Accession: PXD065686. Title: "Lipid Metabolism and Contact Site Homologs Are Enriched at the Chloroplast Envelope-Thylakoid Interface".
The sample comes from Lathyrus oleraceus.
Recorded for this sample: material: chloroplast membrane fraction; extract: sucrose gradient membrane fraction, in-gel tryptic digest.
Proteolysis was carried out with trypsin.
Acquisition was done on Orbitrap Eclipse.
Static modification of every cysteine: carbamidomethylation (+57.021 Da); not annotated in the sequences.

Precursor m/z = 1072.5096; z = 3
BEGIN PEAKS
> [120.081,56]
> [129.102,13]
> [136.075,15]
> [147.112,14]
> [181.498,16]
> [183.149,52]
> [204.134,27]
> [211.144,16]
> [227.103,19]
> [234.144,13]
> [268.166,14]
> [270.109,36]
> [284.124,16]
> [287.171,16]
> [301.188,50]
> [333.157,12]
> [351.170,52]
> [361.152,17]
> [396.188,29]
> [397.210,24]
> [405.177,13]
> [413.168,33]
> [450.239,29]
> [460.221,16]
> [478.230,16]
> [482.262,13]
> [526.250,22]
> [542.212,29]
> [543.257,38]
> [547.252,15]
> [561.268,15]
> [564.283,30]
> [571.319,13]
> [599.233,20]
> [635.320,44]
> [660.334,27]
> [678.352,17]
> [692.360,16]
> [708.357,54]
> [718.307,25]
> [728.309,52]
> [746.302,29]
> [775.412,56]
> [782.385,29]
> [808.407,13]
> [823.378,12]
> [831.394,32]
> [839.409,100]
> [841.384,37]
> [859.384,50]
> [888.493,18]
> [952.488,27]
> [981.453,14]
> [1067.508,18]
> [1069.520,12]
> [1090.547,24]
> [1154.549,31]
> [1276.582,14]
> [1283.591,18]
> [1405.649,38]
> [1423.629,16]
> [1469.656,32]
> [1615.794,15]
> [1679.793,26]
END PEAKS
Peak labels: 839.409: y8; 775.412: y8-CH4SO; 120.081: F immonium; 183.149: int LP-CO; 351.170: y3; 635.320: y6; 1405.649: y14-CH4SO; 413.168: int PEGE; 1469.656: y14; 831.394: y16-H2O²⁺; 1154.549: y11; 564.283: y5; 542.212: int PEGEE; 450.239: y4; 782.385: y7; 204.134: y2; 952.488: y9; 660.334: b7-H2O; 1679.793: y16; 1090.547: y11-CH4SO; 397.210: int LPEG; 526.250: int PIGEE; 599.233: int PEGEEG; 227.103: int PE; 1283.591: y12; 888.493: y9-CH4SO; 1067.508: y10; 361.152: b4-H2O; 678.352: b7; 284.124: int PEG; 1423.629: b14; 211.144: int LP; 287.171: y3-CH4SO; 478.230: b5; 460.221: b5-H2O; 1615.794: y16-CH4SO; 547.252: b6-H2O; 1276.582: b13; 268.166: int PIG; 147.112: y1; 129.102: y1-H2O; 571.319: y6-CH4SO; 333.157: y3-H2O
Sequence: SGSFVSLPEGEEGFLPIGEESDIGFANVM(ox)GK [high]
Formula: C142H215N33O50S; Precursor mass error: +1.7 ppm; Intensity explained: 68%; Cleavages seen: 18 of 30; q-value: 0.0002; Taxon: Pisum sativum